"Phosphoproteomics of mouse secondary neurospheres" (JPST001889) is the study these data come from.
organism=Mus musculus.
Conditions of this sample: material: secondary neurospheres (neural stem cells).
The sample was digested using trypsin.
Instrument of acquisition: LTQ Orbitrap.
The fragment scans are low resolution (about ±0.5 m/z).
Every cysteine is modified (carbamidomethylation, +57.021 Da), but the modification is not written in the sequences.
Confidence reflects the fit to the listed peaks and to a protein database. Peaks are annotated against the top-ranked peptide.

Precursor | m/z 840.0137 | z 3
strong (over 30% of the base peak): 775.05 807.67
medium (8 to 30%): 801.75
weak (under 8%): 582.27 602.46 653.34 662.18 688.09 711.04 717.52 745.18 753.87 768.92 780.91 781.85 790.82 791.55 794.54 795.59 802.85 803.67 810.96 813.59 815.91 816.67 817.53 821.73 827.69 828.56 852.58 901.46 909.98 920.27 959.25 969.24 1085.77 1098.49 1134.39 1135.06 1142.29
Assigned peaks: 602.46 -> y(6), 816.67 -> y(8) +VD, 969.24 -> y(16)++, 1134.39 -> y(19)++ +SED, 653.34 -> b(10)++, 711.04 -> b(11)++ +D, 959.25 -> b(15)++, 920.27 -> y(16)-H3PO4++, 1085.77 -> y(19)-H3PO4++, 662.18 -> b(11)-H3PO4++, 909.98 -> b(15)-H3PO4++, 807.67 -> prec-H3PO4+++, 817.53 -> y(8) isotope
Possible sequences:
1. HISEDRRES[Phospho]DDS[Phospho]DVDLGSAVR [70%]
2. HIS[Phospho]EDRRESDDS[Phospho]DVDLGSAVR [20%]
The doubt is over which residue is modified.
Taxon: Mus musculus
Measured neutral mass: 2517.019 Da